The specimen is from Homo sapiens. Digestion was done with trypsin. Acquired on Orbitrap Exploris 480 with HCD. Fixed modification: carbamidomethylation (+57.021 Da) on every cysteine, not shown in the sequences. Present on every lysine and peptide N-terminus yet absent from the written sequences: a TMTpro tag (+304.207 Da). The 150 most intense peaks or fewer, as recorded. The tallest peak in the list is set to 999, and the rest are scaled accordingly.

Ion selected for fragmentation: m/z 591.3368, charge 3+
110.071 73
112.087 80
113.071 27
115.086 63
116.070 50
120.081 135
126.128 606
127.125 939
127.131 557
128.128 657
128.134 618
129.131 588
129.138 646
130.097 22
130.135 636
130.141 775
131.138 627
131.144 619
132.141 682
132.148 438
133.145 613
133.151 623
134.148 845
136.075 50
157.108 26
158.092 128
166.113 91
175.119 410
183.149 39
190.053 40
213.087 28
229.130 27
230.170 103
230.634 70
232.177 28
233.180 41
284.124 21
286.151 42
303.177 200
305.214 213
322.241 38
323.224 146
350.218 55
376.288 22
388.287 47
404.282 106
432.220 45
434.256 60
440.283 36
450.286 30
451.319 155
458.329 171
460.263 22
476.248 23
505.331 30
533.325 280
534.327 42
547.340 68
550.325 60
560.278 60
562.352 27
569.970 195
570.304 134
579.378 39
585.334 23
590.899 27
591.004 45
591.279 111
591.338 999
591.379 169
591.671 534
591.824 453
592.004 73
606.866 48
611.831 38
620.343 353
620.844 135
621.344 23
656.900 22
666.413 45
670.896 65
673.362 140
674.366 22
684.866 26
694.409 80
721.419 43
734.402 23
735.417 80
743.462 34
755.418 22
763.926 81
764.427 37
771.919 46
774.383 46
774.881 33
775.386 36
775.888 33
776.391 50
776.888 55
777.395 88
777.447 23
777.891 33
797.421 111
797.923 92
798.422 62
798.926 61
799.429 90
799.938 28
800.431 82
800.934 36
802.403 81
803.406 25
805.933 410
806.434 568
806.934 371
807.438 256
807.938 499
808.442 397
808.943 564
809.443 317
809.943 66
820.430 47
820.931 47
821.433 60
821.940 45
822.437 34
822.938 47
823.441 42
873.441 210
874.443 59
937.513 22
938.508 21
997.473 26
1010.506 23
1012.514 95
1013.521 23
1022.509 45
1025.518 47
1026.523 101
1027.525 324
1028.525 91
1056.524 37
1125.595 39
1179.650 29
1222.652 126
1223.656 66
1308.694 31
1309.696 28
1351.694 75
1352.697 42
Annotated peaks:
591.338 precursor 3+
127.125 reporter ion
134.148 reporter ion
130.141 reporter ion
132.141 reporter ion
128.128 reporter ion
129.138 reporter ion
130.135 reporter ion
131.138 reporter ion
133.151 reporter ion
131.144 reporter ion
128.134 reporter ion
133.145 reporter ion
126.128 reporter ion
129.131 reporter ion
127.131 reporter ion
591.671 precursor 3+ isotope
132.148 reporter ion
175.119 y1
620.343 y11 2+
533.325 b2
305.214 whole tag
873.441 y8
303.177 y3
673.362 y6
620.844 y11 2+ isotope
158.092 y1-NH3
1222.652 y11-NH3
404.282 b1
1012.514 y9-NH3
763.926 b11 2+
802.403 y7
112.087 immonium R-NH3
735.417 b10 2+
1351.694 y12-NH3
592.004 precursor 3+ 2nd isotope
1223.656 y11-NH3 isotope
670.896 b9 2+
560.278 y5
550.325 b7 2+
874.443 y8 isotope
606.866 b8 2+
432.220 y4
534.327 b2 isotope
1352.697 y12-NH3 isotope
286.151 y3-NH3
1125.595 y10-NH3
611.831 y11-NH3 2+
764.427 b11 2+ isotope
743.462 b4
450.286 b5 2+
505.331 a2
229.130 y2-NH3
157.108 y1-H2O
684.866 y12 2+
803.406 y7 isotope
1013.521 y9-NH3 isotope
621.344 y11 2+ 2nd isotope
585.334 precursor-H2O 3+
376.288 a1
674.366 y6 isotope
755.418 b11-NH3 2+
Putative peptide: VEPLRAELQEGAR 0.99
Modified residues: only the fixed ones; Protein match: Apolipoprotein A-I (APOA1, P02647); Location: 143-155; Residues whose order the peaks leave open: P3-L4